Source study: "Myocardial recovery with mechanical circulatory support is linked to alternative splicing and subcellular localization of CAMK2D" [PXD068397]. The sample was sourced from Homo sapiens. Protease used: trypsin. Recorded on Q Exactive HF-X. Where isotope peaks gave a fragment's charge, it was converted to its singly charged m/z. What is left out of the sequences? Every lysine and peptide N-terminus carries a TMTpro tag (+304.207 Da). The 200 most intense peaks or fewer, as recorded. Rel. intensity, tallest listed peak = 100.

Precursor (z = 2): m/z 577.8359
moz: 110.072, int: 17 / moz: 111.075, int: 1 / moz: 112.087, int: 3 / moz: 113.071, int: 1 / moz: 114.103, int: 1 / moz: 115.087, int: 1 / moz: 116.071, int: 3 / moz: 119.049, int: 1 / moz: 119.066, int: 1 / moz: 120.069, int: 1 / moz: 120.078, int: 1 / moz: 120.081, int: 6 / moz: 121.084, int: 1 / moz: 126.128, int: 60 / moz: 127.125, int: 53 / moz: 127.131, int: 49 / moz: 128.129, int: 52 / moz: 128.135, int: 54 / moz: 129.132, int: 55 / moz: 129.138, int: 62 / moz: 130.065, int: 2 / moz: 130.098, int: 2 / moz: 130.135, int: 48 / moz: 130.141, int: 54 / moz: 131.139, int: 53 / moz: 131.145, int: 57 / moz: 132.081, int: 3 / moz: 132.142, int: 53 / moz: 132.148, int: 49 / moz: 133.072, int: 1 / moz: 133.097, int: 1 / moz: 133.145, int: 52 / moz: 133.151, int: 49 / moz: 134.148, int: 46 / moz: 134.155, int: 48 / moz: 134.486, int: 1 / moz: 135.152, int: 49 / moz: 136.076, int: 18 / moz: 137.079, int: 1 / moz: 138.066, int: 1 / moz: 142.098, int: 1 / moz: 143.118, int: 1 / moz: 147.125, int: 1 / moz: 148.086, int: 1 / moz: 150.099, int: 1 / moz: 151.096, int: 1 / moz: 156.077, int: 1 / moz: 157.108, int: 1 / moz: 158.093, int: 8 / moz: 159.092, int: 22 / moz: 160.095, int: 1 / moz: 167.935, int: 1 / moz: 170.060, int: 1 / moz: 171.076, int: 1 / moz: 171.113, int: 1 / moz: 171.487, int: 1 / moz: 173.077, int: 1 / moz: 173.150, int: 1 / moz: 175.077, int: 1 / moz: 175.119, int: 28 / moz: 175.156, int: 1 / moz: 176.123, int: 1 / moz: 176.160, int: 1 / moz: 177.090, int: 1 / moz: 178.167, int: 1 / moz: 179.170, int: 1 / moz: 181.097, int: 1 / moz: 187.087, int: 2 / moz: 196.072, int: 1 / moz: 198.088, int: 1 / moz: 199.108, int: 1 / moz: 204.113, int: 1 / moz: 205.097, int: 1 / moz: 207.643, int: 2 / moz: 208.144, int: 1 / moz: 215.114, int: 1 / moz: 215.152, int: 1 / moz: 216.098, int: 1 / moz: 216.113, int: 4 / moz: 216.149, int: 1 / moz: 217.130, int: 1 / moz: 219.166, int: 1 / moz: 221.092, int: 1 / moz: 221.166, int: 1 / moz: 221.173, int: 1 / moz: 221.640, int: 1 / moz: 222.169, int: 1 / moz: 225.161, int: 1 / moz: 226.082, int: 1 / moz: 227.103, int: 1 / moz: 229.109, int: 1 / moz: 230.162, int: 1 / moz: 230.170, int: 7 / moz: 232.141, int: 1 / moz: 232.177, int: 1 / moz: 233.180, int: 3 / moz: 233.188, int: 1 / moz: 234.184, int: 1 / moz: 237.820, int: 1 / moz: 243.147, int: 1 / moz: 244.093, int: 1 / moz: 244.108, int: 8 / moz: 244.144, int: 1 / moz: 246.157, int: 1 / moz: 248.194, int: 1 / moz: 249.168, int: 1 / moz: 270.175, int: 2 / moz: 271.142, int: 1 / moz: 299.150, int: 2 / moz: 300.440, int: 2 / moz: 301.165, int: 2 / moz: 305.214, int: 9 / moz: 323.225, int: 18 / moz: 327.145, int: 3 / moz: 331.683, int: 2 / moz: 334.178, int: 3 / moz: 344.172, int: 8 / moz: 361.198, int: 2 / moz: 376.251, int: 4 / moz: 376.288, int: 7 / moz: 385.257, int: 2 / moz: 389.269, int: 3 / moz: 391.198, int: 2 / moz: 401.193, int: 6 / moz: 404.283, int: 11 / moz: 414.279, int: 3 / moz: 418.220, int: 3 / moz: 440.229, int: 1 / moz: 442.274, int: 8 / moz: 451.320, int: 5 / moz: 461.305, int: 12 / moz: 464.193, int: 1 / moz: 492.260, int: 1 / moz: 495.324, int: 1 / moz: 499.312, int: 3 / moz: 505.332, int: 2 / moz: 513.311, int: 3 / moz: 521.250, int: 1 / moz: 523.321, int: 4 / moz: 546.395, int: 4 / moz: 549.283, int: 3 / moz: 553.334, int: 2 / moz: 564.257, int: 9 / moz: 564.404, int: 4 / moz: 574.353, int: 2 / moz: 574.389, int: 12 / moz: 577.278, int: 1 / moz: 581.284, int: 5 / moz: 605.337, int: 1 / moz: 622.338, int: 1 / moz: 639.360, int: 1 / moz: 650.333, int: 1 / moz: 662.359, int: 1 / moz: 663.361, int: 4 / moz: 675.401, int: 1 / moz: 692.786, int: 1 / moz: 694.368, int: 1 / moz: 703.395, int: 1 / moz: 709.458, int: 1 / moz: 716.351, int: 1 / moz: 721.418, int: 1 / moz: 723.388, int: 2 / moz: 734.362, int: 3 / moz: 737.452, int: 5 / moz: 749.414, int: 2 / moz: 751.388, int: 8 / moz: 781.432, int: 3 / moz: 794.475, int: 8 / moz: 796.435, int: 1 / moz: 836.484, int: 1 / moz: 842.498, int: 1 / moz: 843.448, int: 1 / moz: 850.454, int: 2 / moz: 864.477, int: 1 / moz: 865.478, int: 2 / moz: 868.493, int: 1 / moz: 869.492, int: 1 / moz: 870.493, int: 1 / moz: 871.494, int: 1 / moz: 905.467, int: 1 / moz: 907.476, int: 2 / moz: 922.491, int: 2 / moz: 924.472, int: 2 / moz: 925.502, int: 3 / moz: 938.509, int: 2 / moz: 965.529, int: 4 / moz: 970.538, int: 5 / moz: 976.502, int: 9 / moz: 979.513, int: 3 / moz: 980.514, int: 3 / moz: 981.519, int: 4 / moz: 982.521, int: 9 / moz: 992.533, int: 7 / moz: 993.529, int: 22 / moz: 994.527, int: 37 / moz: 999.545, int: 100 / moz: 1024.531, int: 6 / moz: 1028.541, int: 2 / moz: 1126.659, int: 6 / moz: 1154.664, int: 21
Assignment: VGIYGWR (0.99)
Mods: only the fixed ones; Formula: C49[13C]7H84N12[15N]2O12; Calculated mass: 1153.6569 Da; Precursor mass error: +0.3 ppm; Bonds covered: 6 of 6; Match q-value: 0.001
Assigned peaks:
* 112.087 = imm. R-NH3
* 126.128 = reporter ion
* 127.125 = reporter ion
* 127.131 = reporter ion
* 128.129 = reporter ion
* 128.135 = reporter ion
* 129.132 = reporter ion
* 129.138 = reporter ion
* 130.135 = reporter ion
* 130.141 = reporter ion
* 131.139 = reporter ion
* 131.145 = reporter ion
* 132.142 = reporter ion
* 132.148 = reporter ion
* 133.145 = reporter ion
* 133.151 = reporter ion
* 134.148 = reporter ion
* 134.155 = reporter ion
* 135.152 = reporter ion
* 136.076 = imm. Y
* 137.079 = imm. Y iso1
* 157.108 = y1-H2O
* 158.093 = y1-NH3
* 159.092 = imm. W
* 160.095 = imm. W iso1
* 175.119 = y1
* 176.123 = y1 iso1
* 305.214 = cleaved tag
* 334.178 = internal-GIY
* 344.172 = y2-NH3
* 361.198 = y2
* 376.288 = a1
* 391.198 = internal-GIYG
* 401.193 = y3-NH3
* 404.283 = b1
* 418.220 = y3
* 461.305 = b2
* 546.395 = a3
* 564.257 = y4-NH3
* 574.389 = b3
* 581.284 = y4
* 694.368 = y5
* 709.458 = a4
* 734.362 = y6-NH3
* 737.452 = b4
* 751.388 = y6
* 794.475 = b5
* 1154.664 = precursor